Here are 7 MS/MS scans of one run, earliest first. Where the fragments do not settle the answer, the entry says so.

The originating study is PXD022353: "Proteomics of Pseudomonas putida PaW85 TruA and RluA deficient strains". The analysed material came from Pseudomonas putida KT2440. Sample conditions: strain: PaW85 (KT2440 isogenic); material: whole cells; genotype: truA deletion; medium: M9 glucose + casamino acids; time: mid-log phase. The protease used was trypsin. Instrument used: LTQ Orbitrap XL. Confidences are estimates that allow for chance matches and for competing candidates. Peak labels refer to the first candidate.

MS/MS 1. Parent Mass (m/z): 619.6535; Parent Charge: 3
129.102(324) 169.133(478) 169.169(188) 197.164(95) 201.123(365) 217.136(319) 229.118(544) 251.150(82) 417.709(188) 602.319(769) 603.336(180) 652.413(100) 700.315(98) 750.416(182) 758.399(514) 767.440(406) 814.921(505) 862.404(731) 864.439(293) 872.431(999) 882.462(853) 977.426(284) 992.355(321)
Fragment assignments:
| m/z | ion |
|---|---|
| 652.413 | y6 |
| 767.440 | y7 +N(deam) |
| 882.462 | y8 +D |
| 814.921 | y14++ |
| 872.431 | y15++ +D |
| 229.118 | b2 +ID |
| 862.404 | b7 |
| 129.102 | y1-H2O |
| 201.123 | a2 |
| 251.150 | int(LH) |
Rank 1: IDEYRNALDN(deam)GLHVVK
Estimated confidence: 85%

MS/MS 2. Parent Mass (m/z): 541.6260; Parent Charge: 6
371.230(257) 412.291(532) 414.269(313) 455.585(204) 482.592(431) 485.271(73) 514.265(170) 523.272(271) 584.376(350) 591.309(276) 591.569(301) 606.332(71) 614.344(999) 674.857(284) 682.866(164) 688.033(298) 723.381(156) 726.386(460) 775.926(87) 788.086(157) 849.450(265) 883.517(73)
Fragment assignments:
| m/z | ion |
|---|---|
| 414.269 | y7++ |
| 614.344 | y11++ |
| 682.866 | y12++ +H |
| 455.585 | y12+++ |
| 726.386 | y13++ +S |
| 775.926 | y14++ +V |
| 849.450 | y15++ +F |
| 412.291 | b4 |
| 485.271 | b10++ |
Rank 1: KLGLPSTANSGGVHN(deam)LFVSHGVEDQAALIRR
Estimated confidence: 40%
Also possible: KLGLPSTAN(deam)SGGVHNLFVSHGVEDQAALIRR [25%]; KLGLPSTANSGGVHNLFVSHGVEDQAALIRR isolated at M+1 [20%]
The 1 Da shift has two readings: isotope or deamidation.

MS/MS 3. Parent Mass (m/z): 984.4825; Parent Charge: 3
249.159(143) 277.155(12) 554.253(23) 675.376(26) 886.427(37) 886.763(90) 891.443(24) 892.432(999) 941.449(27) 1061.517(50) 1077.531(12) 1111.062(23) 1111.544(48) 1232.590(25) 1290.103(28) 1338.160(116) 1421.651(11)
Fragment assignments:
| m/z | ion |
|---|---|
| 675.376 | y6 |
| 891.443 | y8 +TD |
| 1077.531 | y9 +W |
| 1421.651 | y12 +SEQ |
| 1061.517 | y19++ |
| 1111.062 | y20++ +V |
| 1338.160 | y25++ |
| 892.432 | y25+++ |
| 277.155 | b2 +YL |
| 249.159 | a2 |
| 554.253 | int(PN(deam)GNAV) |
Rank 1: YLPN(deam)GNAVTNLSLATSEQWTDKQSGQK
Estimated confidence: 40%
Also possible: YLPNGN(deam)AVTNLSLATSEQWTDKQSGQK [35%]; YLPNGNAVTN(deam)LSLATSEQWTDKQSGQK [5%]
The fragments leave the site open.

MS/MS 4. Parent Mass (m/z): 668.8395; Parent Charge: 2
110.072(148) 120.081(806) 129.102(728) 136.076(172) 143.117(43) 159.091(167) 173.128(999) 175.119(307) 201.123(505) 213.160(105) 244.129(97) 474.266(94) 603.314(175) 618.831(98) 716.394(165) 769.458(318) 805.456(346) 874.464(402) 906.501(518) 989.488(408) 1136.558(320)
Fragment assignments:
| m/z | ion |
|---|---|
| 175.119 | y1 +R |
| 474.266 | y4 +GIE |
| 603.314 | y5 +Q(deam) |
| 716.394 | y6 +L |
| 874.464 | y8 +GT |
| 989.488 | y9 +D |
| 1136.558 | y10 +F |
| 201.123 | b2 +SL |
| 173.128 | a2 |
| 120.081 | imm(F) |
Rank 1: SLFDGTLQ(deam)GIER
Estimated confidence: 99%

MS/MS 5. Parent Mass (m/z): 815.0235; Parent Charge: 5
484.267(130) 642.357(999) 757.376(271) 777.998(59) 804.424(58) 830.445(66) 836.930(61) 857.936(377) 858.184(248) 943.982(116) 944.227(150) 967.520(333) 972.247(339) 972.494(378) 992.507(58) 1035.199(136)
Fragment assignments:
| m/z | ion |
|---|---|
| 642.357 | y6 |
| 757.376 | y7 +D |
| 967.520 | y9 +PL |
| 830.445 | y15++ |
Rank 1: ALIEGEFTRLDSDRELQHWLHAELNKPLDPAEVAR isolated at M+2
Estimated confidence: 55%

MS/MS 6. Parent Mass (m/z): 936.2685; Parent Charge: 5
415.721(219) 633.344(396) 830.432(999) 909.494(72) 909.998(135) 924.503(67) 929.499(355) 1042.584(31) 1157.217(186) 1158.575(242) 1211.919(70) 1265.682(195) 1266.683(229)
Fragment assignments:
| m/z | ion |
|---|---|
| 830.432 | y6 |
| 415.721 | y6++ |
| 929.499 | y7 +V |
| 1042.584 | y8 +I |
| 909.494 | b15++ |
| 1157.217 | b29+++ |
| 909.998 | b15++ iso1 |
Rank 1: IIKNNQIVDETWHLLPKETSFDELTNC(cam)DDYIVPLQMWR isolated at M+3
Estimated confidence: 55%

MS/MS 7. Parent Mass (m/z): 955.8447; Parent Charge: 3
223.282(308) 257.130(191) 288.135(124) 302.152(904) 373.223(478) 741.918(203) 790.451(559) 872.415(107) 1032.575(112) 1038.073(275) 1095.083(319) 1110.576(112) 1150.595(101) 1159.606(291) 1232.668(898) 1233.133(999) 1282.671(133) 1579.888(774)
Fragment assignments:
| m/z | ion |
|---|---|
| 1032.575 | y10 |
| 741.918 | y14++ |
| 1579.888 | y15 +P |
| 790.451 | y15++ |
| 1095.083 | y20++ |
| 1232.668 | y22++ +FQ |
| 302.152 | b3 +IGM |
| 1150.595 | y21-NH3++ |
| 288.135 | int(GMV) |
Rank 1: IGMVFQDYALFPHLTVAQNIAFGIAK isolated at M+1
Estimated confidence: 30%
Also possible: IGMVFQ(deam)DYALFPHLTVAQNIAFGIAK [25%]
The 1 Da shift has two readings: isotope or deamidation.